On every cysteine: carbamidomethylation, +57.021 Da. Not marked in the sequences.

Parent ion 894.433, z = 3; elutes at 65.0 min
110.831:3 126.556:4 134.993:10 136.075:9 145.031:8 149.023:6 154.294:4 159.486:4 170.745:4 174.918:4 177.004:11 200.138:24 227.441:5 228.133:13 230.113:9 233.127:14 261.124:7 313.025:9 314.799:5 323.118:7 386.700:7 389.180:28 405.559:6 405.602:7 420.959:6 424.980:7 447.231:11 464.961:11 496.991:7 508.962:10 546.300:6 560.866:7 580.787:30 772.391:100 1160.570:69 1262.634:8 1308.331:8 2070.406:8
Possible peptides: {"NLLENSGWITQYTPYQPEVSQGR as its M+1 isotope": "tentative"}
Precursor neutral mass: 2680.277 Da (M+1 peak)
Explained peaks:
- 447.231: y4
- 546.300: y5
- 772.391: y7
- 386.700: y7^2
- 1160.570: y10
- 580.787: y10^2
- 228.133: b2
- 200.138: a2
- 230.113: internal TQ
- 233.127: internal PY-CO
- 261.124: internal PY
- 389.180: internal PYQ
- 136.075: immonium Y

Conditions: Sample organism: Homo sapiens. Cleavage enzyme: trypsin. Peptide fragmentation: HCD.